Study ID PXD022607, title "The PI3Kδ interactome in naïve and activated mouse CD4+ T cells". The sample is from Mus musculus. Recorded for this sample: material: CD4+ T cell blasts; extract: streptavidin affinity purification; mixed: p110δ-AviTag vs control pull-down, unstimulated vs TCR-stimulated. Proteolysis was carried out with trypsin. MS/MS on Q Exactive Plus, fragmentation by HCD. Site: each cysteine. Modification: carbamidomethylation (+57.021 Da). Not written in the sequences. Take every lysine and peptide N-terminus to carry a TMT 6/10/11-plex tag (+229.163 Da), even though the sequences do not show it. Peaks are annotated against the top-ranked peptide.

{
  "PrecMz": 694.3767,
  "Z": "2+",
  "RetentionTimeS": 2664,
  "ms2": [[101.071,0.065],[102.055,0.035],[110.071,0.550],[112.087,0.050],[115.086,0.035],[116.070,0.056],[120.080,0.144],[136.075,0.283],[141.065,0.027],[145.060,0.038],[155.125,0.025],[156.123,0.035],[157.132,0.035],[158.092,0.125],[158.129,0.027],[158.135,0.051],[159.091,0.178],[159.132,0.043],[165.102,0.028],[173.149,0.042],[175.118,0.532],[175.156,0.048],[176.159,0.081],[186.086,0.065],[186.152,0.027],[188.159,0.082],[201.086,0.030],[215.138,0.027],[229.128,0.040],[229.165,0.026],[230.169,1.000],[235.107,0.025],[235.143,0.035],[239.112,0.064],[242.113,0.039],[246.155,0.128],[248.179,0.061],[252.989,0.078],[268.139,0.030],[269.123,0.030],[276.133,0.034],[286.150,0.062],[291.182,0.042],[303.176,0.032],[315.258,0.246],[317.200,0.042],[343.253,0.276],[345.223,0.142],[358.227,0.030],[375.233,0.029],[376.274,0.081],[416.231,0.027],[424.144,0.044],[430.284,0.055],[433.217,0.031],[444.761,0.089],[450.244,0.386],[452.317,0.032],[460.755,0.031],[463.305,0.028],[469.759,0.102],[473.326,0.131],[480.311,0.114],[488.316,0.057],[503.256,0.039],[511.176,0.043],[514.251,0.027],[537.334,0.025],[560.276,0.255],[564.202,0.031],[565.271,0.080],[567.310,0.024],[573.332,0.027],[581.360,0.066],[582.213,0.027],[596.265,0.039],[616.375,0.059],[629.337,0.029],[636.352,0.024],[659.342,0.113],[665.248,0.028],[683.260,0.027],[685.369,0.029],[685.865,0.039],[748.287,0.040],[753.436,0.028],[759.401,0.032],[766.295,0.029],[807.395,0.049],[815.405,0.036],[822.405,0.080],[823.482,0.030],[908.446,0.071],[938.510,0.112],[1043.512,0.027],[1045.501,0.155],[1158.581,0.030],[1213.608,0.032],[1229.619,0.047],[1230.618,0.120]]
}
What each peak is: 175.118: y1+, 303.176: y2+, 450.244: y3+, 565.271: y4+, 807.395: y6+, 908.446: y7+, 1045.501: y8+, 343.253: b1+, 480.311: b2+, 581.360: b3+, 823.482: b5+, 938.510: b6+, 469.759: b6++, 158.092: y1-NH3+, 286.150: y2-NH3+, 433.217: y3-NH3+, 514.251: y8-H2O++, 460.755: b6-H2O++, 315.258: a1+, 452.317: a2+, 685.369: parent-H2O++, 685.865: parent-NH3++, 101.071: imm. Q, 102.055: imm. E, 110.071: imm. H, 112.087: imm. R-NH3, 120.080: imm. F, 230.169: cleaved tag
Plausible peptides: {"IHTLEDFQR": 0.99}
Formula: C59[13C]4H99N16[15N]O18
Theoretical neutral mass: 1386.7459 Da
Mass error: -5.0 ppm
Intensity explained: 53%
Backbone bonds with an ion: 7 of 8
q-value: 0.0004
Protein's organism: Mus musculus
Residues whose order the peaks leave open: L4-E5